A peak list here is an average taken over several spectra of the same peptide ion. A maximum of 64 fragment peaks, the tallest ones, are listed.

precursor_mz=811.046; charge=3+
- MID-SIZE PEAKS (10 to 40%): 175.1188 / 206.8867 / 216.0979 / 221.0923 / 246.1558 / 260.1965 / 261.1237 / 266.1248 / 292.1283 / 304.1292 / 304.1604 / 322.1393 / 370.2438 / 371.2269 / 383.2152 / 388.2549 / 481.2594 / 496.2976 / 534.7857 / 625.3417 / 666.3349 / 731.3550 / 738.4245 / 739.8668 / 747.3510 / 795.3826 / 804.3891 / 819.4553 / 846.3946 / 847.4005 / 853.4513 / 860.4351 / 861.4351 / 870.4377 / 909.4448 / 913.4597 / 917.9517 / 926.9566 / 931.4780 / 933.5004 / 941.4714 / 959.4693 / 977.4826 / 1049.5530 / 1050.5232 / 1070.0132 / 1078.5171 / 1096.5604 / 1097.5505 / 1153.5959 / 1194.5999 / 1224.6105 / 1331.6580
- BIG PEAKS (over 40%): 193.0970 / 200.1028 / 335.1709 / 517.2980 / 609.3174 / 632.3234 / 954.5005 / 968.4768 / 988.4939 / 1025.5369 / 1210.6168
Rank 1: M(+15.99)IH(+79.97)QPLGGYQGQATDIEIHAR
Estimated confidence: near certain, 99%
Modified residues: oxidation on M1 and phosphorylation on H3
Matched intensity: 23%
Bonds covered: 14 of 20
Source protein: ATP-dependent Clp protease proteolytic subunit (clpP, P0A6G7)
Protein's organism: Escherichia coli
Marked peaks: 175.1188 [y1] | 246.1558 [y2] | 383.2152 [y3] | 496.2976 [y4] | 625.3417 [y5] | 738.4245 [y6] | 853.4513 [y7] | 954.5005 [y8] | 1025.5369 [y9] | 1153.5959 [y10] | 1210.6168 [y11] | 913.4597 [y17 2+] | 977.4826 [y18 2+] | 261.1237 [b2]

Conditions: The material is from Escherichia coli. Precursors were fragmented using HCD.